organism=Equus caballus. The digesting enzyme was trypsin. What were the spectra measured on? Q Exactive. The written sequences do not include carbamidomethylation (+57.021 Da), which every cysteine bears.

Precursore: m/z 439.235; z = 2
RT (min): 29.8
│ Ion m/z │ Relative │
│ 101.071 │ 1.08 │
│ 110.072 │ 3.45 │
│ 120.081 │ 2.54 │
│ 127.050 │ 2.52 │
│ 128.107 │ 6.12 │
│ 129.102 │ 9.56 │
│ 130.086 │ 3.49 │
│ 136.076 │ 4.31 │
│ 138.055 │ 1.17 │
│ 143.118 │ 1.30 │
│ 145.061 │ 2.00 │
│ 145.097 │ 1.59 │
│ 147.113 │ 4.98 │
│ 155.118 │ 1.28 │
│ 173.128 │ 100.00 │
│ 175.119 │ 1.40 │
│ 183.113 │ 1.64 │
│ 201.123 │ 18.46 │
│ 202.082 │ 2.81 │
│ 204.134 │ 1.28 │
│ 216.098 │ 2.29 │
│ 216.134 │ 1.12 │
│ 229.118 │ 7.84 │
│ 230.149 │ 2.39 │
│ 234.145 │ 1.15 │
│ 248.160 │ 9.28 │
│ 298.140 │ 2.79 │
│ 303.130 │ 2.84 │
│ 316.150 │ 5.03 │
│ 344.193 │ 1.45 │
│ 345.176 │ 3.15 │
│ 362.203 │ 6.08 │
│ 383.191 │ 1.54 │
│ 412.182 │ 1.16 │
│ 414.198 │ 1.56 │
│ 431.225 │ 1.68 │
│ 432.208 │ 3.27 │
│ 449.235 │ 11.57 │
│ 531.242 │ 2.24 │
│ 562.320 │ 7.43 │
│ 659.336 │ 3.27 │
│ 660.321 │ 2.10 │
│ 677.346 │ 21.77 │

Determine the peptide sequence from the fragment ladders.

The precursor sits at m/z 439.235 with charge 2+, so the neutral mass is 876.455 Da.

Series: y; read from: C-terminus; start: water plus a proton (19.018):
y1 147.113: +128.095 = K
y2 248.160: +101.047 = T
y3 362.203: +114.043 = N
y4 449.235: +87.032 = S
y5 562.320: +113.085 = L/I
y6 677.346: +115.026 = D
Taking the last y ion from MH+ leaves 200.12 = possibly L/I + S, or T + V (order not shown)

b ladder (N-terminus first), start = proton (1.007):
b2 201.123: +200.116 = possibly L/I + S, or T + V (order not shown)
b3 316.150: +115.027 = D

Partial sequence: <200.116>DLSNTK. I and L are not distinguished.

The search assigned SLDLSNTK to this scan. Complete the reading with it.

200.116: SL, 200.116 by calculation
Calculated mass 876.455 Da; observed 876.455 Da.

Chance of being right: 99%
Ions assigned: a2 (173.13), y6 (677.35), b2 (201.12), y4 (449.24), y1-18 (129.10), y2 (248.16), int. LD (229.12), y5 (562.32), y3 (362.20), b3 (316.15), y1 (147.11), y1-17 (130.09), y6-18 (659.34), y4-17 (432.21), y3-17 (345.18), int. SNT (303.13), int. SN (202.08), b3-18 (298.14), y2-18 (230.15), int. NT (216.10), y6-17 (660.32), y4-18 (431.23), b2-18 (183.11), y3-18 (344.19)